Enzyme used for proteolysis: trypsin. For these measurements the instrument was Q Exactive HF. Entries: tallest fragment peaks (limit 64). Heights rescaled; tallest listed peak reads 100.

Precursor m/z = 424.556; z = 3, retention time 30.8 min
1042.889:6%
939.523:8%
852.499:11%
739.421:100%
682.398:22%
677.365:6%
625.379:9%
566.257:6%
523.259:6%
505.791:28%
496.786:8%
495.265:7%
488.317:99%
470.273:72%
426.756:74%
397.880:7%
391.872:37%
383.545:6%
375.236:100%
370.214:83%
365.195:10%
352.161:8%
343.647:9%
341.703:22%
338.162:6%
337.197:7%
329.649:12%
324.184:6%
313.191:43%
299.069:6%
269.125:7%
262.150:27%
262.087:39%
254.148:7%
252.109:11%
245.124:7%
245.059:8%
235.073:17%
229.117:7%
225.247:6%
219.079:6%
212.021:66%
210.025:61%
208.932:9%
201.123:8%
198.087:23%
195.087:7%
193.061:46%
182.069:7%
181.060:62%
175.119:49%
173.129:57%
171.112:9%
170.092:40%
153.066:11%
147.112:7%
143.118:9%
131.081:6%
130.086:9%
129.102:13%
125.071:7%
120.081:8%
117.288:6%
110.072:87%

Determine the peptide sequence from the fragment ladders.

Since the precursor at m/z 424.556 has charge 3+, its neutral mass is 1270.646 Da.

The y series is read from the C-terminus and starts from water plus a proton (19.018):
y1 175.119: +156.101 = R
y2 262.150: +87.031 = S
y3 375.236: +113.086 = L/I
y4 488.317: +113.081 = L/I
y5 625.379: +137.062 = H
y6 682.398: +57.019 = G
y7 739.421: +57.023 = G
y8 852.499: +113.078 = L/I
y9 939.523: +87.024 = S
Subtract the last y ion from the whole peptide (MH+): 332.13 = an unresolved gap

Putting the steps together: <332.13>SLGGHLLSR. This is not a full sequence. Leu and Ile weigh the same, so both are written L.

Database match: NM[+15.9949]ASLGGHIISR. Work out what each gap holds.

- NM[+15.9949]A: calculated 332.115, observed 332.13
The whole peptide comes to 1270.645 Da, against 1270.646 measured.

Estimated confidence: 99%
Fragment annotation:
y3	375.236
y7	739.421
y4	488.317
immonium H	110.072
y7^2	370.214
y8^2	426.756
y9^2	470.273
internal SL-CO	173.129
y1	175.119
y5^2	313.191
b2	262.087
y10^2	505.791
y2	262.150
b2-CH4SO	198.087
y6	682.398
y6^2	341.703
y8	852.499
internal GGH	252.109
internal LGGH	365.195
internal LG-CO	143.118
internal LG	171.112
y5	625.379
internal SL	201.123
y10-H2O^2	496.786
b2-NH3	245.059
y9	939.523
internal GH	195.087
b3-CH4SO	269.125
y2-NH3	245.124
internal M[+15.9949]A	219.079